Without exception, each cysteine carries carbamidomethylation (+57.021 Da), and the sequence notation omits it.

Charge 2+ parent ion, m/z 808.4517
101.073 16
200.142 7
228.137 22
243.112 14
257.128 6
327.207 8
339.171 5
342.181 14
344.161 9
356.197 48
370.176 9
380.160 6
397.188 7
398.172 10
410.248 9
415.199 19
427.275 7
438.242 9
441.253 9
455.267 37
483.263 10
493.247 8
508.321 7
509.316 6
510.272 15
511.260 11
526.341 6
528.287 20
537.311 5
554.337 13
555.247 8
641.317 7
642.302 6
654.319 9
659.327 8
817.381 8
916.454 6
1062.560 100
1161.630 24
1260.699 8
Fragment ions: y(4) (508.321), y(10) (1062.560), y(11) +V (1161.630), y(12) +V (1260.699), b(2) +LN (228.137), b(3) +Q (356.197), b(4) +V (455.267), b(5) +V (554.337), b(3)-NH3 (339.171), b(4)-NH3 (438.242), b(5)-NH3 (537.311), a(2) (200.142), a(4) (427.275), a(5) (526.341), internal-NQ (243.112), internal-QVV (327.207), internal-NQV (342.181), internal-NQVV (441.253), internal-PAEAAD (555.247), imm. Q (101.073)
Candidate: LNQVVPAEAADVYVK (highly likely)
Modified residues: none
Formula: C73H118N18O23
Calculated monoisotopic mass: 1614.8617 Da
Precursor mass error: +16.8 ppm
Explained intensity: 66%
Organism: Carnobacterium divergens
Order not shown by the fragments: L1-N2, P6-D11, V12-K15

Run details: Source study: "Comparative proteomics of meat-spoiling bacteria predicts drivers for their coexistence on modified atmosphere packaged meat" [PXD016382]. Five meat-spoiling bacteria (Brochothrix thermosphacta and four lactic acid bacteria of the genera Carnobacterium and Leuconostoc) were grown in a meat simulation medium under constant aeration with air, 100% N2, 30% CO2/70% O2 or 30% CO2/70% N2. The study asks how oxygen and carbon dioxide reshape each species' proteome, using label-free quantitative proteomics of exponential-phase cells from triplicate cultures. Sample conditions: material: bacterial cells; medium: meat simulation medium; time: exponential growth phase. Digested with trypsin. Fragmentation was carried out by HCD, with Q Exactive HF-X as the instrument.